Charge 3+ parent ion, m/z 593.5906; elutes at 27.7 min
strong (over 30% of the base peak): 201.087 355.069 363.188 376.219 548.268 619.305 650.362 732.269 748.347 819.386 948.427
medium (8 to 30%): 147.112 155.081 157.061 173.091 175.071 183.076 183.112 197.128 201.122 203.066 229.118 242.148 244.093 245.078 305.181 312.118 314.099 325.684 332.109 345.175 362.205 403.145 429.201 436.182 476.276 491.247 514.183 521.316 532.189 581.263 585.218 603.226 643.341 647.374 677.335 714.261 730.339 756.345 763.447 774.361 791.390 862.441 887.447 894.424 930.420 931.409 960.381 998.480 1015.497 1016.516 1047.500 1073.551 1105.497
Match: SDEAEAEVEAEAGDAGTK
How sure: firm
Mods: none
Mass error: +0.5 ppm
Share of listed intensity explained: 62%
Bonds covered: 15 of 17
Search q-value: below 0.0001
Species: Saccharomyces cerevisiae
Observed mass: 1777.750 Da
Order not shown by the fragments: S1-D2, G16-T17
Fragment matches:
147.112: y1
173.091: internal EA-CO
175.071: a2
183.076: internal EA-H2O
201.087: internal EA
201.122: internal EV-CO
203.066: b2
229.118: internal EV
244.093: internal AGD
245.078: internal DE
305.181: y3
314.099: b3-H2O
332.109: b3
376.219: y4
403.145: b4
429.201: internal EAEV
491.247: y5
514.183: b5-H2O
532.189: b5
548.268: y6
585.218: b6-H2O
603.226: b6
619.305: y7
714.261: b7-H2O
730.339: y8-H2O
732.269: b7
748.347: y8
819.386: y9
930.420: y10-H2O
931.409: y10-NH3
948.427: y10
960.381: b9
1047.500: y11

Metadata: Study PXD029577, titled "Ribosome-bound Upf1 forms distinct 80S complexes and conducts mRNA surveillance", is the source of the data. The sample comes from Saccharomyces cerevisiae. Conditions of this sample: method: Orbitrap Fusion Lumos, C-terminal FLAG tag dataset. The digesting enzyme was trypsin.